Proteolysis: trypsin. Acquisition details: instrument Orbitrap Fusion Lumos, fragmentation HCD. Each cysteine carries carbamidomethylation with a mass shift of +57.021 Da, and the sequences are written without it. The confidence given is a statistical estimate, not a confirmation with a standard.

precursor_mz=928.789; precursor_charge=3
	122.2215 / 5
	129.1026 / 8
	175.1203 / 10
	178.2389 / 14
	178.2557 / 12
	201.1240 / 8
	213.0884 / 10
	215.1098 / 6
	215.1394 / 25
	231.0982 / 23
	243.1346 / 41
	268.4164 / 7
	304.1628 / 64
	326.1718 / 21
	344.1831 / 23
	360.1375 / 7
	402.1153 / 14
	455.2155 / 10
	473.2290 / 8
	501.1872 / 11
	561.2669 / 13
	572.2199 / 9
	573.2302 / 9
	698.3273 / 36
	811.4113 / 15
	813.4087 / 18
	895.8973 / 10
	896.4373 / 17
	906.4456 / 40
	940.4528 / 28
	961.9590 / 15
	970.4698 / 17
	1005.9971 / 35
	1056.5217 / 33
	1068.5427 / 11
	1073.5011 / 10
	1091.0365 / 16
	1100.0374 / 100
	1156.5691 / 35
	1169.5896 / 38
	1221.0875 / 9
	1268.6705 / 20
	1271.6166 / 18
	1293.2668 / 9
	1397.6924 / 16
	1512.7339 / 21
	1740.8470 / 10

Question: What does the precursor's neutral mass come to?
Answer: 2783.345 Da = 3 × (m/z − 1.00728).

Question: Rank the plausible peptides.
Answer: LETELSTAQADLDEVTKELHAADER
Confidence in the match: 0.99

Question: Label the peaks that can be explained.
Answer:
175.1203 → y1 +R
304.1628 → y2 +E
561.2669 → y5 +AAD
698.3273 → y6 +H
811.4113 → y7 +L
940.4528 → y8 +E
1068.5427 → y9 +K
1169.5896 → y10 +T
1268.6705 → y11 +V
1397.6924 → y12 +E
1512.7339 → y13 +D
813.4087 → y14++ +L
1740.8470 → y15 +D
906.4456 → y16++ +A
970.4698 → y17++ +Q
1005.9971 → y18++ +A
1056.5217 → y19++ +T
1100.0374 → y20++ +S
1156.5691 → y21++ +L
1221.0875 → y22++ +E
1271.6166 → y23++ +T
243.1346 → b2 +LE
344.1831 → b3 +T
473.2290 → b4 +E
961.9590 → y17-NH3++
1091.0365 → y20-H2O++
326.1718 → b3-H2O
455.2155 → b4-H2O
215.1394 → a2
201.1240 → internal LS
213.0884 → internal ET-H2O
231.0982 → internal ET

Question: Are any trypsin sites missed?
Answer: It contains 1, located after K17.

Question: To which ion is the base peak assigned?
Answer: What appears at m/z 1100.0374 is y20++, namely the last 20 residues (STAQADLDEVTKELHAADER), charge 2+.

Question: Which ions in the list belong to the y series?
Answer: y1, y2, y5, y6, y7, y8, y9, y10, y11, y12, y13, y14, y15, y16, y17, y18, y19, y20, y21, y22 and y23.